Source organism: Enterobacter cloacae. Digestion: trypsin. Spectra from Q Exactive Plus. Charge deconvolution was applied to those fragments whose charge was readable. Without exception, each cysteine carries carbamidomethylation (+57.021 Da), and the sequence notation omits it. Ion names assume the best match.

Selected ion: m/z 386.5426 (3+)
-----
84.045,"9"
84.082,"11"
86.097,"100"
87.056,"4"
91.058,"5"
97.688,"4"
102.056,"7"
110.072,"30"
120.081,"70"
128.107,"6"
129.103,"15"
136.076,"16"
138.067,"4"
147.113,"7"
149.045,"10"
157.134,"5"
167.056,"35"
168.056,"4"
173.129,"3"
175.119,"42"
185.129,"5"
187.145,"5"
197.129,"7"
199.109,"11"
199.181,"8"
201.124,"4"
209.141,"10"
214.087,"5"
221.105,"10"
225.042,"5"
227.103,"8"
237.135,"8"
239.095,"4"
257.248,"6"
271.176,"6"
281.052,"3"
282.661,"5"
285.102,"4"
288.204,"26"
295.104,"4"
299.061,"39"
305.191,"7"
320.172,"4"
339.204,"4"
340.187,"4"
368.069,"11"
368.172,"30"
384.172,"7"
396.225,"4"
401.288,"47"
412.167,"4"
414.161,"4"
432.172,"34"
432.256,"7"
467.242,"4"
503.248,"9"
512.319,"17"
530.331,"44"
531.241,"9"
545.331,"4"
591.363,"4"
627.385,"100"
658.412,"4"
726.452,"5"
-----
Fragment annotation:
imm(L/I): 86.097
y5: 627.385
imm(F): 120.081
y3: 401.288
y4: 530.331
y1: 175.119
b3: 432.172
imm(H): 110.072
b3-CH4SO: 368.172
y2: 288.204
y4-H2O: 512.319
PE-CO internal: 199.109
HV-CO internal: 209.141
imm(E-H2O): 84.045
a4: 503.248
b4: 531.241
PE internal: 227.103
HV internal: 237.135
y5-H2O++: 305.191
VP internal: 197.129
M(ox)HV internal: 384.172
y7++: 432.256
imm(E): 102.056
y2-NH3: 271.176
y6: 726.452
b3-H2O: 414.161
PEL internal: 340.187
b4-CH4SO: 467.242
M(ox)H internal: 285.102
Best hit: FM(ox)HVPELIR
Probability correct: 0.99
Mass error: -0.3 ppm; Bond coverage: 7 of 8; Observed mass: 1156.606 Da; Order not fixed by the main ion series: F1-M2